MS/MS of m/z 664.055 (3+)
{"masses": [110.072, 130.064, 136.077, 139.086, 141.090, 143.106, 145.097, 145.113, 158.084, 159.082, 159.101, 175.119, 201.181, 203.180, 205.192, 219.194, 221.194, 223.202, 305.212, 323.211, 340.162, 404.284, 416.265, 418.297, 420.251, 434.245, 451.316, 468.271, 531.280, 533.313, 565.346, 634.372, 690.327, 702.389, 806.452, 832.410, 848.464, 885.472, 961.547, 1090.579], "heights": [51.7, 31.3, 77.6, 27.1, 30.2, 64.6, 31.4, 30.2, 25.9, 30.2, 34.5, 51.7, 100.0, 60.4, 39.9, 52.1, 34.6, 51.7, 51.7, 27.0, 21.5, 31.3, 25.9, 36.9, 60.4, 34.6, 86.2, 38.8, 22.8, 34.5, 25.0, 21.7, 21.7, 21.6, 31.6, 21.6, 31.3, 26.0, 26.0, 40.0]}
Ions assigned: imm Y (136.077); y1 (175.119); whole tag (305.212); y9 (1090.579); b1 (468.271); y7 (848.464); y8 (961.547); y3 (416.265); y4 (531.280)
Possible sequences:
#1 (itraq8)-YK(itraq8)ELGFLDQLR: 0.99
Modified residues: an iTRAQ 8-plex tag on the N-terminus and an iTRAQ 8-plex tag on K2 | Explained intensity: 23% | Cleavages seen: 7 of 10 | Protein match: EGF domain-specific O-linked N-acetylglucosamine transferase (EOGT, A0ABI7W5S2) | Protein positions: 412-422 | Organism: Felis catus | Neutral mass: 1989.143 Da

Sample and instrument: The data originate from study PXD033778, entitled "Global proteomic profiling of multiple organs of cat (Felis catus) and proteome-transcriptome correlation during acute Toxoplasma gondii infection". The biological source of the sample is Felis catus. Sample details: time: 7 days post-infection. Peptides were produced with trypsin as the protease. Analysis was carried out on TripleTOF 5600.